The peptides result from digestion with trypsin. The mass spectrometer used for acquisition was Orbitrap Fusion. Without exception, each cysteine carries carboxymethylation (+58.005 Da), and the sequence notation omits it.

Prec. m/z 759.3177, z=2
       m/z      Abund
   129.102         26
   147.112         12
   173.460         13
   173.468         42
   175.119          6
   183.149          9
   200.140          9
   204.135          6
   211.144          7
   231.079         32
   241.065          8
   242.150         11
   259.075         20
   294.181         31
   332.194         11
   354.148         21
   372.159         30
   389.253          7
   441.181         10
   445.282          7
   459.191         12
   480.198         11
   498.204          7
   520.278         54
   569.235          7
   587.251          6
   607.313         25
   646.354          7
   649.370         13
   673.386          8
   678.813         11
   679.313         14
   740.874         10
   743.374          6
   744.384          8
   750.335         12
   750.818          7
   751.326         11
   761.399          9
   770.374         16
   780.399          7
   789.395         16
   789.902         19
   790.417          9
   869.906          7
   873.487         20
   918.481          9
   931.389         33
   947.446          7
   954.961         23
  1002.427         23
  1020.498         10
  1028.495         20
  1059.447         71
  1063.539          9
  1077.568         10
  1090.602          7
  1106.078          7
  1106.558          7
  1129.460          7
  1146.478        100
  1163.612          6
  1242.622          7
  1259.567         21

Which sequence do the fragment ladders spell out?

The precursor is at m/z 759.3177, its charge is 2+, and its neutral mass is 1516.621 Da.

For the y series, read from the C-terminus and start from water plus a proton (19.018):
y1 147.112: +128.094 = K
y2 294.181: +147.069 = F
y4 520.278: +226.097 = a gap that may be E + P (this step gives no order)
y5 607.313: +87.035 = S
y6 770.374: +163.061 = Y
y7 931.389: +161.015 = C(+58.01)
y8 1002.427: +71.038 = A
y9 1059.447: +57.020 = G
y10 1146.478: +87.031 = S
y11 1259.567: +113.089 = L/I
Remainder from the last y ion to MH+: 258.06 = a gap that may be C(+58.01) + P (this step gives no order)

For the b series, read from the N-terminus and start from a proton (1.007):
b2 259.075: +258.068 = a gap that may be C(+58.01) + P, or E + E (this step gives no order)
b3 372.159: +113.084 = L/I
b4 459.191: +87.032 = S
b? 587.251: +128.060 = a gap that may be Q, or A + G (this step gives no order)

These singly charged ions give only part of the sequence: (258.068 Da)LSGACYS(226.097 Da)FK. Each L may be isoleucine.

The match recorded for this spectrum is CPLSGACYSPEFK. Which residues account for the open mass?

258.068 = C(+58.01)P (calculated 258.067)
226.097 = PE (calculated 226.095)
Total: 1516.621 Da calculated, 1516.621 Da from the precursor.

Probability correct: 0.99
Ions assigned: 129.102 (y1-H2O) | 147.112 (y1) | 183.149 (int PL-CO) | 211.144 (int PL) | 231.079 (a2) | 241.065 (b2-H2O) | 259.075 (b2) | 294.181 (y2) | 354.148 (b3-H2O) | 372.159 (b3) | 441.181 (b4-H2O) | 459.191 (b4) | 498.204 (b5-H2O) | 520.278 (y4) | 569.235 (b6-H2O) | 587.251 (b6) | 607.313 (y5) | 678.813 (y12++) | 679.313 (y12++ M+1) | 770.374 (y6) | 931.389 (y7) | 1002.427 (y8) | 1059.447 (y9) | 1129.460 (y10-NH3) | 1146.478 (y10) | 1259.567 (y11)